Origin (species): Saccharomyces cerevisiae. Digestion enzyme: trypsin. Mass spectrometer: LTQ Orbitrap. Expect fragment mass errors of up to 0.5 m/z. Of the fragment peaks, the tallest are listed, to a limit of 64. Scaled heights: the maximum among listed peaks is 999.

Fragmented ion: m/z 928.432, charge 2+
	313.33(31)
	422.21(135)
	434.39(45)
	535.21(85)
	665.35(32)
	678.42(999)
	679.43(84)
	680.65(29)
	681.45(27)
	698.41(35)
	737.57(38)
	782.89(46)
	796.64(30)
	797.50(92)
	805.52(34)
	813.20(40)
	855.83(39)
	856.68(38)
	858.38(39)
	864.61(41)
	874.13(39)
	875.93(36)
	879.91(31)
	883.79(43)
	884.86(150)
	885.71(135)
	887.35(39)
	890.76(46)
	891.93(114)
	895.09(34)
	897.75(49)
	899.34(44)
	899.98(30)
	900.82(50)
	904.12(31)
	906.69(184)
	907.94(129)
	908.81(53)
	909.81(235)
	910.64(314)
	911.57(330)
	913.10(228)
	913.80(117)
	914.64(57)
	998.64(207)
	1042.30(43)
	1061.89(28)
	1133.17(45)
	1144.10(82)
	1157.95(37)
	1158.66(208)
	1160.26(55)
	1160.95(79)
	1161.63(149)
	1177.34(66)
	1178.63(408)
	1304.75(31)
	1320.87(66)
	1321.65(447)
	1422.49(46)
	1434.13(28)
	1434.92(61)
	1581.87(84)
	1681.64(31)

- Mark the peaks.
  422.21 = b(3); 535.21 = b(4); 698.41 = b(5); 797.50 = y(7); 858.38 = b(6); 911.57 = y(8); 998.64 = y(9); 1158.66 = y(10); 1304.75 = y(11)-NH3; 1321.65 = y(11); 1581.87 = y(13)

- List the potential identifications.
  NC(+57.02)FIYC(+57.02)SNLPFSTAR(+6.02)
Estimated confidence: firm
Close rivals: none

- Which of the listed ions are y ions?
  y7, y8, y9, y10, y11 and y13.